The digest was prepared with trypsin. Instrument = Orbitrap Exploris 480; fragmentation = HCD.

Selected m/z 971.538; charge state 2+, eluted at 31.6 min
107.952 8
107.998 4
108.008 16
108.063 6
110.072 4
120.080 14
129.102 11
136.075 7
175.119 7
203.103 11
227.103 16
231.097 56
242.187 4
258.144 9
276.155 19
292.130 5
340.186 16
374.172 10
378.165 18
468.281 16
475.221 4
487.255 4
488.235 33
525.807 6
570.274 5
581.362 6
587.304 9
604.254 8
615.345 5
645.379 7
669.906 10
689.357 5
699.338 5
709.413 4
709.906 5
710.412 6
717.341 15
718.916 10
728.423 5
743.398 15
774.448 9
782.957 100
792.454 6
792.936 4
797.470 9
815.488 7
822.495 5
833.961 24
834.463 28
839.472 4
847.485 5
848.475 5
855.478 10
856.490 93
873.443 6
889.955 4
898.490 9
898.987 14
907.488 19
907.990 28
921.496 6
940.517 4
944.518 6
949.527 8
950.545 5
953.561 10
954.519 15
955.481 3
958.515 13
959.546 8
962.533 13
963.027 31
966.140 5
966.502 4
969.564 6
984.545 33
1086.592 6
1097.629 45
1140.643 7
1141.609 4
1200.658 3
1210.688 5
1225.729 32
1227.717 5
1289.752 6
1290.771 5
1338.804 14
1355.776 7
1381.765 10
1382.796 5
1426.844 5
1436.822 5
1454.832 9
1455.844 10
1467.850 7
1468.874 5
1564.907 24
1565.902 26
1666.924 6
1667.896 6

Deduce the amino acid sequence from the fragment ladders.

Precursor at m/z 971.538 and 2+, hence neutral mass 1941.061 Da.

The y ladder begins at 19.018 (water plus a proton) and is read from the C-terminus:
y2 276.155: +257.137 = tentatively E + K, or R + T, order unknown
y4 488.235: +212.080 = tentatively D + P, order unknown
y5 587.304: +99.069 = V
y6 743.398: +156.094 = R
y7 856.490: +113.092 = L/I
y8 984.545: +128.055 = Q
y9 1097.629: +113.084 = L/I
y10 1225.729: +128.100 = K
y11 1338.804: +113.075 = L/I
y12 1467.850: +129.046 = E
y13 1564.907: +97.057 = P
Last y -> MH+ (whole peptide): 377.16 = a gap that this step does not resolve

With a proton (1.007) as the starting point, the b ladder from the N-terminus reads:
b2 231.097: +230.090 = tentatively E + T, or M + V, order unknown
b3 378.165: +147.068 = F
b4 475.221: +97.056 = P
b5 604.254: +129.033 = E
b6 717.341: +113.087 = L/I
b8 958.515: +241.174 = tentatively K + L/I, order unknown
b9 1086.592: +128.077 = Q
b11 1355.776: +269.184 = tentatively L/I + R, order unknown
b12 1454.832: +99.056 = V
b14 1666.924: +212.092 = tentatively D + P, order unknown
Delta mass, final b ion to full peptide (MH+ minus water): 257.13 = tentatively A + W, or E + K, or R + T, order unknown

Putting the steps together: (230.090 Da)FPELKLQLRV(212.092 Da)(257.137 Da). This is not a full sequence. Mass does not tell L from I, so L stands for either.

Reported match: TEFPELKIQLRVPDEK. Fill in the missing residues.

The gap of 230.090 is TE, calculated 230.090.
The gap of 212.092 is PD, calculated 212.080.
The gap of 257.137 is EK, calculated 257.138.
Whole peptide: calculated 1941.057 Da, measured 1941.061.

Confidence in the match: confident
Fragment annotation:
120.080,imm. F
129.102,y1-H2O
203.103,a2
227.103,internal PE
231.097,b2
242.187,internal LK
258.144,y2-H2O
276.155,y2
340.186,internal PEL
374.172,internal EFP
378.165,b3
468.281,internal PELK
475.221,b4
487.255,internal FPEL
488.235,y4
570.274,y5-NH3
581.362,internal PELKI
587.304,y5
604.254,b5
669.906,y11++
699.338,b6-H2O
717.341,b6
718.916,b12-H2O++
743.398,y6
774.448,y13-NH3++
782.957,y13++
833.961,b14++
834.463,b14++ M+1
839.472,y7-NH3
847.485,y14-H2O++
856.490,y7
889.955,b15-NH3++
898.490,b15++
898.987,b15++ M+1
940.517,b8-H2O
958.515,b8
962.533,prec-H2O++
963.027,prec-NH3++
984.545,y8
1086.592,b9
1097.629,y9
1225.729,y10
1338.804,y11
1355.776,b11
1426.844,a12
1436.822,b12-H2O
1454.832,b12
1455.844,b12 M+1
1467.850,y12
1564.907,y13
1565.902,y13 M+1
1666.924,b14